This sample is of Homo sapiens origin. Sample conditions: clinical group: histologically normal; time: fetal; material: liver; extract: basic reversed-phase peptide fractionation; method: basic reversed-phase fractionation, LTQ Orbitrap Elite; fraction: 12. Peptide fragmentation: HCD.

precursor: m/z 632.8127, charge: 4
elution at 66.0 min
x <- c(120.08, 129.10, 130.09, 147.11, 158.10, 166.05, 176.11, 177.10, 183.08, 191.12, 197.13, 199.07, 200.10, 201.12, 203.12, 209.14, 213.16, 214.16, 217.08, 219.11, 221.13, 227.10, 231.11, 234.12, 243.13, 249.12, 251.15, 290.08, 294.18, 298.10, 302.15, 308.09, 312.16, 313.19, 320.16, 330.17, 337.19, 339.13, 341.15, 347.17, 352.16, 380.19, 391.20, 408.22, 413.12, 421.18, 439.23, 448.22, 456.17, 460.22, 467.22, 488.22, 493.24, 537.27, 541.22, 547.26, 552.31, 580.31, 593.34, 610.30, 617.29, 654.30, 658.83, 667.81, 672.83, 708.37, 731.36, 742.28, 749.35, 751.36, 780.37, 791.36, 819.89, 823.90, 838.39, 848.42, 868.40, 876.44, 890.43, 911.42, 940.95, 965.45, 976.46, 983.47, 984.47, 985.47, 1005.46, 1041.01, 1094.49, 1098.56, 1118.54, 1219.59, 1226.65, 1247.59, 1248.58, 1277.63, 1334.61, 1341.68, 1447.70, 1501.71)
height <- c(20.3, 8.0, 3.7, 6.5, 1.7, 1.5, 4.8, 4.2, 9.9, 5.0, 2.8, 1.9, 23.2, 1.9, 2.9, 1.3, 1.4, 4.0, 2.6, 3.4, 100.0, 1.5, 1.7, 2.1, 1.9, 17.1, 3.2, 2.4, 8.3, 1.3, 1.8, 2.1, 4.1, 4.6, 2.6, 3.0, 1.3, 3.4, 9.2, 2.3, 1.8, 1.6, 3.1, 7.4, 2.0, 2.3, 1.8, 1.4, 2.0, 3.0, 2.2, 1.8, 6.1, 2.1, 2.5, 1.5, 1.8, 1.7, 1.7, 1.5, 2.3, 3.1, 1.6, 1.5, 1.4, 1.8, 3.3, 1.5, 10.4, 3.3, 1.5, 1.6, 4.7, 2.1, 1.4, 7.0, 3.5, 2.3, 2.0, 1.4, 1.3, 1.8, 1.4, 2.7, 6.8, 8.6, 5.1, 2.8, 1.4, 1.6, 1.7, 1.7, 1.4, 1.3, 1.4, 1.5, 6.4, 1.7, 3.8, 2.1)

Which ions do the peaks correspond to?
y1 147.11, y2 294.18, y3 408.22, y4 537.27, y6 749.35, y7 848.42, y8 985.47, y8++ 493.24, y9 1098.56, y10 1226.65, y11 1341.68, y12 1501.71, y12++ 751.36, y13++ 819.89, y14++ 876.44, y15++ 940.95, y16++ 984.47, y17++ 1041.01, b2 249.12, b3 320.16, b4 448.22, y1-H2O 129.10, y1-NH3 130.09, y3-NH3 391.20, y5-NH3 617.29, b2-H2O 231.11, b3-H2O 302.15, a2 221.13, FA-CO internal 191.12, SE-H2O internal 199.07, AQ internal 200.10, LS internal 201.12, SE internal 217.08, FA internal 219.11, PE internal 227.10, EL internal 243.13, LH internal 251.15, HC[Carbamidomethyl] internal 298.10, VDP internal 312.16, AQL internal 313.19, LSE internal 330.17, PEN internal 341.15, FAQ internal 347.17, HVD internal 352.16, ELH internal 380.19, HC[Carbamidomethyl]D internal 413.12, DPEN internal 456.17, SELH internal 467.22, PENF internal 488.22, HC[Carbamidomethyl]DK internal 541.22, imm. F 120.08

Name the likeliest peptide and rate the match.
TFAQLSELHC[Carbamidomethyl]DKLHVDPENFK
Estimated probability: 99%

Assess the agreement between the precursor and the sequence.
Error in ppm: +2.0 (calculated m/z 632.8114).

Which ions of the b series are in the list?
b2, b3 and b4.